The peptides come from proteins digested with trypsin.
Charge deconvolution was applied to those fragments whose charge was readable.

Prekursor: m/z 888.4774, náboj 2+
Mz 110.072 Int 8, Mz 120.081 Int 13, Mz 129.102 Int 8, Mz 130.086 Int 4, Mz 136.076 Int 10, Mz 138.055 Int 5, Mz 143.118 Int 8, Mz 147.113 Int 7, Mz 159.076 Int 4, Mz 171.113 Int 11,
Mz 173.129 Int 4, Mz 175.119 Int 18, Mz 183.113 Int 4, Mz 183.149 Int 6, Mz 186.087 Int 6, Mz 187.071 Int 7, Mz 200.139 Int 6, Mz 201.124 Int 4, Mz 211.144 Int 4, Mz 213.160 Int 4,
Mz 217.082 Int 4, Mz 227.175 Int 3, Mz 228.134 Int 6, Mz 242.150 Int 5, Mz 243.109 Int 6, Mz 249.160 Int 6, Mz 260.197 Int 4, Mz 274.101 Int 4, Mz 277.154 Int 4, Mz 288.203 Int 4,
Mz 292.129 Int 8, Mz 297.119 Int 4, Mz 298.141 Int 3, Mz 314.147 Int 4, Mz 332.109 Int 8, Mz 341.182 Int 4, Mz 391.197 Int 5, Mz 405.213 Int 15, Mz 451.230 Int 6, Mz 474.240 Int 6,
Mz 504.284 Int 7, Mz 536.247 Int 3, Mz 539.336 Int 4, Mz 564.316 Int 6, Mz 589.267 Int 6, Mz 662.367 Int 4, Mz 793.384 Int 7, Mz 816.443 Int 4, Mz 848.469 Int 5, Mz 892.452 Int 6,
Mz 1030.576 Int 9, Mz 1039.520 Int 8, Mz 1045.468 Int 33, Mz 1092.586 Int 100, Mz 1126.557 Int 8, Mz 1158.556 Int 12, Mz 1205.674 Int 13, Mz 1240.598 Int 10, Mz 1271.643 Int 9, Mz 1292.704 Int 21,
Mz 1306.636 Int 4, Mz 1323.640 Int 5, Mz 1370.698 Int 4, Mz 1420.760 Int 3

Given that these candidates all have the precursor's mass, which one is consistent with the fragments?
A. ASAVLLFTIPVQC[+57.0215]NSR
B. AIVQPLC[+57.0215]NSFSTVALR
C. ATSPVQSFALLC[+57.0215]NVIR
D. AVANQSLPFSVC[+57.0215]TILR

Option D. b and y ions matched in the spectrum: 2 for A, 2 for B, 2 for C and 10 for D.

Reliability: very high
Ion assignments: imm. F = 120.081 | a2 = 143.118 | b2 = 171.113 | y1 = 175.119 | b3 = 242.150 | y2 = 288.203 | internal ANQ = 314.147 | internal VC[+57.0215]TI = 474.240 | y5 = 662.367 | y7 = 848.469 | y9 = 1092.586 | y10 = 1205.674 | y11 = 1292.704 | y12 = 1420.760